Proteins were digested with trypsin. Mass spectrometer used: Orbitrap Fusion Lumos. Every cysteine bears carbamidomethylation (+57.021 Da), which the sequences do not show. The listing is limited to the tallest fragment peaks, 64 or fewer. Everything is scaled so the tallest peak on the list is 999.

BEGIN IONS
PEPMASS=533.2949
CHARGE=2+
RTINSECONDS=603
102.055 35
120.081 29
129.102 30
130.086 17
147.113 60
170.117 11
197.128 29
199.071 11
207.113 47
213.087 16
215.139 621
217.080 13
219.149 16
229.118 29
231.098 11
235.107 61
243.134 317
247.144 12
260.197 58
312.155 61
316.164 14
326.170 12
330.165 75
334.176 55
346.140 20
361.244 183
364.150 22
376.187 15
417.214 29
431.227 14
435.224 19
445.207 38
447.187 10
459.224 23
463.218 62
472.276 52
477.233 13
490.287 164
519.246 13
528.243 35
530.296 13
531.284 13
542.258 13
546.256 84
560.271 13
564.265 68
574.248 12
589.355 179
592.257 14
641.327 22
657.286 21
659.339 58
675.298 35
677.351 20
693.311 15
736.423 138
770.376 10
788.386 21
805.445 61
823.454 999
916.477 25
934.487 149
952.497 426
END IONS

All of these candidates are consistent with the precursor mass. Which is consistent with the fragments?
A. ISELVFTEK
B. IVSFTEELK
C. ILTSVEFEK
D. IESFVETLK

Which one? D, IESFVETLK.

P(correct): 99%
Ion assignments:
- y1, 147.113
- y2, 260.197
- y3, 361.244
- y4, 490.287
- y5, 589.355
- y6, 736.423
- y7, 823.454
- y8, 952.497
- b2, 243.134
- b3, 330.165
- b4, 477.233
- y1-H2O, 129.102
- y1-NH3, 130.086
- y4-H2O, 472.276
- y7-H2O, 805.445
- y8-H2O, 934.487
- b3-H2O, 312.155
- b4-H2O, 459.224
- b7-H2O, 788.386
- a2, 215.139
- internal ES-H2O, 199.071
- internal SF-CO, 207.113
- internal ET-H2O, 213.087
- internal ES, 217.080
- internal FV-CO, 219.149
- internal VE, 229.118
- internal ET, 231.098
- internal SF, 235.107
- internal FV, 247.144
- internal SFV-H2O, 316.164
- internal SFV, 334.176
- internal ESF-H2O, 346.140
- internal ESF, 364.150
- internal FVE, 376.187
- internal ESFV, 463.218
- immonium E, 102.055
- immonium F, 120.081